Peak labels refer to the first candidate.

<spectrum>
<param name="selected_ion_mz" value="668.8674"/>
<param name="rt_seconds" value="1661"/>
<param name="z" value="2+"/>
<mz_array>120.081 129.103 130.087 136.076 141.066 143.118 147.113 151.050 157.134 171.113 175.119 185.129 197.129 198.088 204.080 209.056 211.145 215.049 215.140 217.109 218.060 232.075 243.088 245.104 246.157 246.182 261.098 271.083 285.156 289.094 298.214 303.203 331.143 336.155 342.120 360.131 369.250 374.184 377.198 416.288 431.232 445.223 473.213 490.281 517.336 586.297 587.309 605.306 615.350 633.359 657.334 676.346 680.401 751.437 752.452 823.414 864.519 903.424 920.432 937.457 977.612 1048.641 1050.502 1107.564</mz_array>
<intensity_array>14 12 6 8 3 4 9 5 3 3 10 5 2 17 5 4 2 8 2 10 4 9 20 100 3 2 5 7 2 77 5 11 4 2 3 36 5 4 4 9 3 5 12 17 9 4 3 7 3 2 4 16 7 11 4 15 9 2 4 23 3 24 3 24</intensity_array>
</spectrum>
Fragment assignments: y1 +K (147.11); y2 +V (246.18); y3 +G (303.20); y4 +L (416.29); y5 +T (517.34); y6 +Y (680.40); y7 +A (751.44); y8 +L (864.52); y9 +L (977.61); y10 +A (1048.64); b2 +E(+21.98)H (289.09); b3 +A (360.13); b4 +L (473.21); b5 +L (586.30); b6 +A (657.33); y1-H2O (129.10); y1-NH3 (130.09); b2-H2O (271.08); b3-H2O (342.12); a2 (261.10); internal-ALL (298.21); internal-AYT (336.16); internal-ALLA (369.25); imm(Y) (136.08)
Peptide call: EHALLAYTLGVK with a sodium ion in place of a proton (+21.982 Da); the site is not settled (good, 90%)

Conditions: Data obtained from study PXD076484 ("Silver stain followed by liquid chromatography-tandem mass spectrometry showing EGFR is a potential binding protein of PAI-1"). The sample derives from Homo sapiens. Peptides were produced with trypsin as the protease. Mass spectrometer: Q Exactive Plus. Fragmentation method: HCD.